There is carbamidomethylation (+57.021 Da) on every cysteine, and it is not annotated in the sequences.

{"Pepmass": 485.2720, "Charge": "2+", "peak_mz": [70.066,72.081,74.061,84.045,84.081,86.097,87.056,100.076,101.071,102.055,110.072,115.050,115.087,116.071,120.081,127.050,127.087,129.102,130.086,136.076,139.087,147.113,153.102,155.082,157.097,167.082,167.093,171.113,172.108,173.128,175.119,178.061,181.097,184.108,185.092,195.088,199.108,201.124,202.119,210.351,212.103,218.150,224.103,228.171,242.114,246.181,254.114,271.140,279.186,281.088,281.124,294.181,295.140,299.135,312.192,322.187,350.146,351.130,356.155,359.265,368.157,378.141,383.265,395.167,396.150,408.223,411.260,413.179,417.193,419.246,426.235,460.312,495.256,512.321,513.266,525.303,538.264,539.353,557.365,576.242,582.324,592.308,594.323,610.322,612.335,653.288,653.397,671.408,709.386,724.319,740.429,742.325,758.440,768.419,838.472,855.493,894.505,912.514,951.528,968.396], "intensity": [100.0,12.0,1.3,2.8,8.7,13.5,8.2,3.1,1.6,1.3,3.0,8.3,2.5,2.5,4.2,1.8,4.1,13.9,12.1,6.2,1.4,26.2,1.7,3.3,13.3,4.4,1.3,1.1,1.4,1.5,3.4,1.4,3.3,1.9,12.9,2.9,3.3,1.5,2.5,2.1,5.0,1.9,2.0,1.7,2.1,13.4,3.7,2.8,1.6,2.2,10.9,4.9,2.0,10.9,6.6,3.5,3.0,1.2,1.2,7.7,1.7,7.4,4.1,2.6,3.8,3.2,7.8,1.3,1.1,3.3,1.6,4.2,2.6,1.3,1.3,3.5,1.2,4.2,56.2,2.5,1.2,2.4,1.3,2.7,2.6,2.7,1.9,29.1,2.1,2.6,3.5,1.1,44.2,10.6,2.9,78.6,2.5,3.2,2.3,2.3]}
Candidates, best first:
1) GGPSNPTLVK | high
Monoisotopic mass: 968.5291 Da
Mass error: +0.4 ppm
Matched intensity: 82%
Cleavages seen: 9 of 9
Observed mass: 968.529 Da
Fragment assignments: [(70.07, "imm P"), (72.08, "imm V"), (74.06, "imm T"), (84.08, "imm K-NH3"), (86.10, "imm L/I"), (87.06, "a2"), (115.05, "b2"), (127.09, "internal-GP-CO"), (129.10, "y1-H2O"), (130.09, "y1-NH3"), (147.11, "y1"), (155.08, "internal-GP"), (157.10, "internal-PS-CO"), (167.08, "internal-PS-H2O"), (171.11, "internal-PT-CO"), (181.10, "internal-PT-H2O"), (184.11, "a3"), (185.09, "internal-PS"), (199.11, "internal-PT"), (212.10, "b3"), (224.10, "internal-GPS-H2O"), (228.17, "y2-H2O"), (242.11, "internal-GPS"), (246.18, "y2"), (271.14, "a4"), (279.19, "y5++"), (281.12, "b4-H2O"), (294.18, "internal-PTL-H2O"), (299.14, "b4"), (312.19, "internal-PTL"), (356.16, "internal-GPSN"), (359.27, "y3"), (395.17, "b5-H2O"), (396.15, "b5-NH3"), (411.26, "internal-PTLV"), (413.18, "b5"), (419.25, "y8-H2O++"), (426.24, "internal-NPTL"), (460.31, "y4"), (539.35, "y5-H2O"), (557.37, "y5"), (610.32, "internal-PSNPTL"), (653.40, "y6-H2O"), (671.41, "y6"), (740.43, "y7-H2O"), (758.44, "y7"), (838.47, "y8-NH3"), (855.49, "y8"), (894.51, "y9-H2O"), (912.51, "y9")]

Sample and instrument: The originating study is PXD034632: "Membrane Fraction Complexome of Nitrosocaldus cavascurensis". The sample analysed here came from Candidatus Nitrosocaldus cavascurensis. The study investigates the subunit composition of the archaeal ammonia monooxygenase (AMO) complex using blue-native PAGE complexome profiling of membrane protein complexes. This dataset covers the thermophilic ammonia-oxidizing archaeon Nitrosocaldus cavascurensis, grown as a bioreactor batch culture; selected gel bands from one membrane preparation were analysed by mass spectrometry. Recorded for this sample: material: cell membrane fraction; medium: freshwater medium with 1 mM ammonium chloride and 1 mM pyruvate; setting: bioreactor batch culture at 68 °C, pH 7.0; extract: n-dodecyl-beta-D-maltoside solubilized membrane proteins, blue-native PAGE gel bands. Digested with trypsin. The data come from Q Exactive HF. Peaks come from MaxQuant's processed lists, in which most multiply charged fragments are given as 1+.